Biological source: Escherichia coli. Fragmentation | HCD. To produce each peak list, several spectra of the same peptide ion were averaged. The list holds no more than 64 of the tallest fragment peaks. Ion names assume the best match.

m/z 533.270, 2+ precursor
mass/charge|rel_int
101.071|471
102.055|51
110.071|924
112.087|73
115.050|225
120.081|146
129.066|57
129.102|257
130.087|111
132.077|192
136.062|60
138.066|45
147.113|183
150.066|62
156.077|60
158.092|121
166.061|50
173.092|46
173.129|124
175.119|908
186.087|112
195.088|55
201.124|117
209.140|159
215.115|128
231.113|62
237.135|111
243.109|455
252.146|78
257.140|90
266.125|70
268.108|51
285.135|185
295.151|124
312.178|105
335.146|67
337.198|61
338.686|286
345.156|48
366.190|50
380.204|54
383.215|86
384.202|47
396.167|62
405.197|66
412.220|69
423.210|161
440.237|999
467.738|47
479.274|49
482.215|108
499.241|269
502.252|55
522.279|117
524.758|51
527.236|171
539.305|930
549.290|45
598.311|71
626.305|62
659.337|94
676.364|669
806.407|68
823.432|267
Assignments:
175.119  y1
312.178  y2
383.215  y3
440.237  y4
539.305  y5
676.364  y6
338.686  y6++
823.432  y7
412.220  y7++
115.050  b2
243.109  b3
527.236  b5
626.305  b6
158.092  y1-NH3
295.151  y2-NH3
366.190  y3-NH3
423.210  y4-NH3
522.279  y5-NH3
659.337  y6-NH3
806.407  y7-NH3
467.738  y8-NH3++
215.115  a3
499.241  a5
598.311  a6
524.758  prec-NH3++
129.066  internal GA
186.087  internal GQ
209.140  internal HV-CO
237.135  internal HV
257.140  internal FH-CO
266.125  internal GAH
285.135  internal FH
384.202  internal FHV
101.071  imm(Q)
110.071  imm(H)
112.087  imm(R-NH3)
120.081  imm(F)
Likeliest peptide: GGQFHVGAHR
Certainty: 99%
Mods: none | Chemical formula: C46H68N18O12 | Calculated mass: 1064.5264 Da | Protein: Sulfate/thiosulfate import ATP-binding protein CysA (cysA, P16676) | Residues: 249-258 | Species: Escherichia coli